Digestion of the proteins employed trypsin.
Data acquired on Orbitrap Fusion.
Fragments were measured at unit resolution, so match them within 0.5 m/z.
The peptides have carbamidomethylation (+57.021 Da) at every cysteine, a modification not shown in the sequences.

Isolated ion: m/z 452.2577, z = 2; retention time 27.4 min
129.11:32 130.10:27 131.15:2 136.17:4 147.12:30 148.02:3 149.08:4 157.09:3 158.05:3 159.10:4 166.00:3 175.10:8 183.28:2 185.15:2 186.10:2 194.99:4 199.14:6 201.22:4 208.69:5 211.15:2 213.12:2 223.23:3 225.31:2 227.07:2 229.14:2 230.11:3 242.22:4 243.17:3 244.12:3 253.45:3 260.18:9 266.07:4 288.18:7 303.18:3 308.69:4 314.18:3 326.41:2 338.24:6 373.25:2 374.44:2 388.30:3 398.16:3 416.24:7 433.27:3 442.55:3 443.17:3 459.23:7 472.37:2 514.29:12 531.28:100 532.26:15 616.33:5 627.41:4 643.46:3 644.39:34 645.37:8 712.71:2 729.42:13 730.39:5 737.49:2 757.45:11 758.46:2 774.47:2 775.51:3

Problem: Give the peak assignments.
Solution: y1 +K = 147.12; y3 +IL = 373.25; b2 +RM = 288.18; b3 +Q = 416.24; b4 +D = 531.28; b5 +I = 644.39; b6 +L = 757.45; y2-H2O = 242.22; b3-H2O = 398.16; b4-NH3 = 514.29; b5-NH3 = 627.41; a1 = 129.11; a3 = 388.30; a2 or y2 = 260.18; y6-H2O or a6 = 729.42; b4 isotope = 532.26; b5 isotope = 645.37; b6 isotope = 758.46

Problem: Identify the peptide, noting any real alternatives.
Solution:
  RMQDILK	99%

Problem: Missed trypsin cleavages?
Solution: Yes; the enzyme missed 1, after R1.

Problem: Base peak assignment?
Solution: m/z 531.28 is b4: the first 4 residues (RMQD), charge 1+.

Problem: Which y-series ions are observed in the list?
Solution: y1 and y3.

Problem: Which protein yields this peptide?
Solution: Ketol-acid reductoisomerase (NADP(+)) (ilvC, A0QUX8), residues 275 to 281.